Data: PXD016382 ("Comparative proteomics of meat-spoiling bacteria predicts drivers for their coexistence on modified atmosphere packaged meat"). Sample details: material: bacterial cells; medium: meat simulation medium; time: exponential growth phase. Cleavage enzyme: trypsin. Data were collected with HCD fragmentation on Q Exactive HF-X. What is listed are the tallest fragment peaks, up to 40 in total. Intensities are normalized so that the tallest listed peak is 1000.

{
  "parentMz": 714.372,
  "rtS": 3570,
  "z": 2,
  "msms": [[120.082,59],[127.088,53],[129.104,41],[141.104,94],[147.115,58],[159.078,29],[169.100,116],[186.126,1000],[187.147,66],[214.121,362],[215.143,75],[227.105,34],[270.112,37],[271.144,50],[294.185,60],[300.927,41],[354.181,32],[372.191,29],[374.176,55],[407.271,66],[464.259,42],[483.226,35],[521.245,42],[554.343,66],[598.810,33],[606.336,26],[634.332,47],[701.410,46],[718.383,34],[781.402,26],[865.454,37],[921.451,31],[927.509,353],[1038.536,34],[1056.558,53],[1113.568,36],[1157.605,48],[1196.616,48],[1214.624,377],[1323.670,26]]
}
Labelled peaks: 147.115 (y1 +K); 294.185 (y2 +F); 407.271 (y3 +L); 554.343 (y4 +F); 701.410 (y5 +F); 927.509 (y7 +PE); 464.259 (y7 2+); 1056.558 (y8 +E); 1157.605 (y9 +T); 1214.624 (y10 +G); 214.121 (b2 +NV); 271.144 (b3 +G); 372.191 (b4 +T); 129.104 (y1-H2O); 1038.536 (y8-H2O); 1196.616 (y10-H2O); 598.810 (y10-H2O 2+); 354.181 (b4-H2O); 483.226 (b5-H2O); 186.126 (a2); 159.078 (int GT); 227.105 (int EP); 374.176 (int PEF); 521.245 (int PEFF); 634.332 (int PEFFL); 781.402 (int PEFFLF); 120.082 (imm. F)
Best candidate: NVGTEPEFFLFK
Conf.: 99%
Alternative assignments: -
Backbone bonds with an ion: 9 of 11
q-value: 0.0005
Specificity: one end was not made by the enzyme
Residues the ladder does not order: N1-V2, P6-E7